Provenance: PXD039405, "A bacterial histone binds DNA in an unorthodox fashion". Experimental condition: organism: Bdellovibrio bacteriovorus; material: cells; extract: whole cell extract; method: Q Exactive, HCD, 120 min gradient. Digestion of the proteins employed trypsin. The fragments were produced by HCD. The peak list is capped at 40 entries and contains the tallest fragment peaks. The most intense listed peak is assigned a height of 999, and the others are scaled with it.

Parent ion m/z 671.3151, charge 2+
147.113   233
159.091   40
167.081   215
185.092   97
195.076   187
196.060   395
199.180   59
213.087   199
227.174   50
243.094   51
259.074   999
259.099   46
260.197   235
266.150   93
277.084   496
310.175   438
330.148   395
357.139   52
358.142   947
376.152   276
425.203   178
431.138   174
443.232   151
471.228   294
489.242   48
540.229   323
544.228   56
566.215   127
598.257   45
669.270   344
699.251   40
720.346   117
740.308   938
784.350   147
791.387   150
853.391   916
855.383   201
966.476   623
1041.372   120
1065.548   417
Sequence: EM[+15.9949]VLLAEDDYK (confidence 0.99)
Formula: C58H92N12O22S; Calculated monoisotopic mass: 1340.6170 Da; Precursor error: -1.0 ppm; Matched intensity: 73%; Backbone bonds with an ion: 9 of 10; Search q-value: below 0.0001; Protein: Nucleotide-binding protein Bd0338 (Bd0338, Q6MQW5); Protein's organism: Bdellovibrio bacteriovorus; Measured neutral mass: 1340.616 Da; Order not shown by the fragments: E1-M2
Fragment matches: {"y1+": 147.113, "LL-CO internal": 199.180, "b2-CH4SO+": 213.087, "LL internal": 227.174, "b2-H2O+": 259.074, "b2+": 277.084, "y2+": 310.175, "b3-H2O+": 358.142, "b3+": 376.152, "y3+": 425.203, "AEDD internal": 431.138, "b4-H2O+": 471.228, "b4+": 489.242, "y4+": 540.229, "y5+": 669.270, "y6+": 740.308, "y7+": 853.391, "y8+": 966.476, "y9+": 1065.548}